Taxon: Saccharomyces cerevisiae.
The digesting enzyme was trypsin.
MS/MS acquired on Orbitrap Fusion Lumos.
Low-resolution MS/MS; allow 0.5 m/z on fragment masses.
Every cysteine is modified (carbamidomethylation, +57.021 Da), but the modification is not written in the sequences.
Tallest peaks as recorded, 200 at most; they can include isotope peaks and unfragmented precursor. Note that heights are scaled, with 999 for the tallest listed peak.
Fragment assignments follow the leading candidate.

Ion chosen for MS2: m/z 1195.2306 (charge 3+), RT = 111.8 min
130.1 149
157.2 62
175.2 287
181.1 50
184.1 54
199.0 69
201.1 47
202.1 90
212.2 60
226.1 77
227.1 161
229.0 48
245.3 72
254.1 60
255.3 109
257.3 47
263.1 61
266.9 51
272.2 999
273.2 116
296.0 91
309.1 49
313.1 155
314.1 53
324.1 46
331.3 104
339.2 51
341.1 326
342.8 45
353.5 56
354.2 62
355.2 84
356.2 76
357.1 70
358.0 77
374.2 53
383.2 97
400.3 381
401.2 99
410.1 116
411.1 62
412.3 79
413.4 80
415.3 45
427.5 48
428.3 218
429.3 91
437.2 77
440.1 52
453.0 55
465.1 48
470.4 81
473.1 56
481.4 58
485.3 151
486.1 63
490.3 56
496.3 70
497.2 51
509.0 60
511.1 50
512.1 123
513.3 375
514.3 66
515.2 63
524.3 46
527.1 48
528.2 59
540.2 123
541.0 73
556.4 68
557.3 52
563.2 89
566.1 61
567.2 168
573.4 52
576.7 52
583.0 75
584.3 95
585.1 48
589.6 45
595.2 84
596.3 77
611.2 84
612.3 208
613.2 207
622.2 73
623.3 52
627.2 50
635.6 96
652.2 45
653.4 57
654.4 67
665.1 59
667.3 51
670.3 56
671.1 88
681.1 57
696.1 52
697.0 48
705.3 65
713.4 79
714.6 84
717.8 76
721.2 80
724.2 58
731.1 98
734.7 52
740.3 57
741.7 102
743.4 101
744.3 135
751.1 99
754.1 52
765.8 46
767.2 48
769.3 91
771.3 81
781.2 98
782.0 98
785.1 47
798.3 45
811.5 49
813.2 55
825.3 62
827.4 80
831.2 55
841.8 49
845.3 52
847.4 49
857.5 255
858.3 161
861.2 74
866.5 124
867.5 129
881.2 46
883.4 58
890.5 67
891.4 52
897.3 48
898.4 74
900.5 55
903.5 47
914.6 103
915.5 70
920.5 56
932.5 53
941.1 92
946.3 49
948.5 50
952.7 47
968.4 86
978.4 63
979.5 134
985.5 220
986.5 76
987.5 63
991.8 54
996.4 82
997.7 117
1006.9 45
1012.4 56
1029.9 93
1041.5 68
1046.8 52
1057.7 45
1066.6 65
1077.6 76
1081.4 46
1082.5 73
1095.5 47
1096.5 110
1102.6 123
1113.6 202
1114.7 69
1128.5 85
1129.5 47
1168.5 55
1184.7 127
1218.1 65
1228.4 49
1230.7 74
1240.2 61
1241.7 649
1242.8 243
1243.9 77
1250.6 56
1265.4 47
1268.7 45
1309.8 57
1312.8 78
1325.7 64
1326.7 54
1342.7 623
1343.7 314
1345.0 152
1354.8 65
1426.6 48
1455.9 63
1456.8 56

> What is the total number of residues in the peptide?
35 residues long.

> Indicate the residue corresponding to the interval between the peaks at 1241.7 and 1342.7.
That is a gap of 101.0, so it matches threonine (T) (residue mass 101.0).

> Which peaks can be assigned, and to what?
130.1 b1
175.2 y1
272.2 y2
313.1 b3-18
331.3 b3
383.2 y3-17
400.3 y3
401.2 y3 isotope
428.3 b4
513.3 y4
514.3 y4 isotope
612.3 y5
740.3 b7-18
743.4 y6
857.5 y7
858.3 y7 isotope
985.5 y8
986.5 y8 isotope
1113.6 y9
1114.7 y9 isotope
1184.7 y10
1241.7 y11
1242.8 y11 isotope
1342.7 y12
1343.7 y12 isotope
1455.9 y13
1456.8 y13 isotope

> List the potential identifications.
(ac)-SSNPENSGVNANNNTGTGNADAITGAQQNMVLQPR
Posterior probability: 99%

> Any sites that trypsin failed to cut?
There are none.

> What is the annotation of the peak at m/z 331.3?
The signal at m/z 331.3 is annotated b3: the first 3 residues (SSN), charge 1+.

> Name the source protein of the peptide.
SAGA complex/transcription factor TFIID complex subunit TAF12 (TAF12, Q03761), residues 2 to 36.

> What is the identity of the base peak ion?
The signal at m/z 272.2 is annotated y2: the last 2 residues (PR), charge 1+.